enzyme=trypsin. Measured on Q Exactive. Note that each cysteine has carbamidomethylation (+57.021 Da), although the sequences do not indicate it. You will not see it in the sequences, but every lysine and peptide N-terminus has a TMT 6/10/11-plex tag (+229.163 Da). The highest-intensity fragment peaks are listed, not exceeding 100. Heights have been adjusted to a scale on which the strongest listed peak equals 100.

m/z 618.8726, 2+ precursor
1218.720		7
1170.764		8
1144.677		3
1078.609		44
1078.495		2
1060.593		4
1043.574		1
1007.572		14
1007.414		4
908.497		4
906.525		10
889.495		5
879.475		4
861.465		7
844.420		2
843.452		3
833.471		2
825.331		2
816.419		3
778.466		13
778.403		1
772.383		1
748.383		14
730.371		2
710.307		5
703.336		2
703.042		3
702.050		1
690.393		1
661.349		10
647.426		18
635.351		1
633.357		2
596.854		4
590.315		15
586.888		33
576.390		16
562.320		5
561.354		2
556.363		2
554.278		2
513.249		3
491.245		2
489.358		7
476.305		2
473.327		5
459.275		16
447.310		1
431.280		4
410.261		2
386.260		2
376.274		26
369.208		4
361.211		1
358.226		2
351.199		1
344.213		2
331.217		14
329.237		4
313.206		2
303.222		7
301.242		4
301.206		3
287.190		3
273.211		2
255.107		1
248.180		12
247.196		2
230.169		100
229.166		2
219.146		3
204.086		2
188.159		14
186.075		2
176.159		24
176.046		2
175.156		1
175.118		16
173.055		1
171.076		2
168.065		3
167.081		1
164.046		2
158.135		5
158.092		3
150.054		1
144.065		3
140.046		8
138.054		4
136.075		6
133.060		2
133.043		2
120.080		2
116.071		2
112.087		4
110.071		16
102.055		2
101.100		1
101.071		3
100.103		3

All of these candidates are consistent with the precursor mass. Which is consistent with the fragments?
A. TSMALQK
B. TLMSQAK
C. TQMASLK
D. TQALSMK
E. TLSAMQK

C, that is, TQMASLK. Count of matched b and y ions: 4 for A, 5 for B, 12 for C, 6 for D and 4 for E.

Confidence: very high
Annotation:
| m/z | ion |
|---|---|
| 101.071 | Imm-Q |
| 230.169 | intact tag |
| 303.222 | a1 |
| 331.217 | b1 |
| 376.274 | y1 |
| 431.280 | a2 |
| 459.275 | b2 |
| 489.358 | y2 |
| 562.320 | a3 |
| 576.390 | y3 |
| 590.315 | b3 |
| 633.357 | a4 |
| 647.426 | y4 |
| 661.349 | b4 |
| 730.371 | b5-H2O |
| 748.383 | b5 |
| 778.466 | y5 |
| 833.471 | a6 |
| 843.452 | b6-H2O |
| 861.465 | b6 |
| 889.495 | y6-NH3 |
| 906.525 | y6 |